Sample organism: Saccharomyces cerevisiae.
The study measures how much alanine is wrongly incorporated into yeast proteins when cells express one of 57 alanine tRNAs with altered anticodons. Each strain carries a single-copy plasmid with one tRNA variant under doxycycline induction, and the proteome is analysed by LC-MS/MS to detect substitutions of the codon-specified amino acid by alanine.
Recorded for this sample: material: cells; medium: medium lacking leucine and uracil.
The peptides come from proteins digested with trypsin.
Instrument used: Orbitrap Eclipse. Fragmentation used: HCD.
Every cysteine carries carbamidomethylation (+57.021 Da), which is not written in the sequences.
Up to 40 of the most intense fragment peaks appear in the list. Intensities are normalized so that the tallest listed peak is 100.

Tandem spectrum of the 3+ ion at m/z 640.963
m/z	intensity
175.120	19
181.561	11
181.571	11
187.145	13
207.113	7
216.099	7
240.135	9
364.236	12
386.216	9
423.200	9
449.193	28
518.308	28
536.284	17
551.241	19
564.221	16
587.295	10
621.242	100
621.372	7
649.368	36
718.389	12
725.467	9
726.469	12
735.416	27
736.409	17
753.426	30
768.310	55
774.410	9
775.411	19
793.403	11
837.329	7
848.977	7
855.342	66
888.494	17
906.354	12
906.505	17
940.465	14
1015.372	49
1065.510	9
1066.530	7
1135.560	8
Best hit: LIHGDISK[Acetyl]CSFGDNCR
Estimated probability: 99%
Not ruled out: none in contention
Modified residues: acetylation on K8; Elemental formula: C79H125N25O27S2; Monoisotopic mass: 1919.8618 Da; Taxon: Saccharomyces cerevisiae; Measured neutral mass: 1919.867 Da; Stretches of unproven order: L1-H3, G4-D5, S7-K8, N14-C15
Fragment annotation: 175.120 is y1, 364.236 is b3, 423.200 is internal IHGD, 449.193 is y3, 536.284 is b5, 564.221 is y4, 621.242 is y5, 621.372 is a6, 649.368 is b6, 718.389 is b7-H2O, 768.310 is y6, 837.329 is y7-H2O, 855.342 is y7, 888.494 is b8-H2O, 906.505 is b8, 1015.372 is y8, 1066.530 is b9, 1135.560 is b10-H2O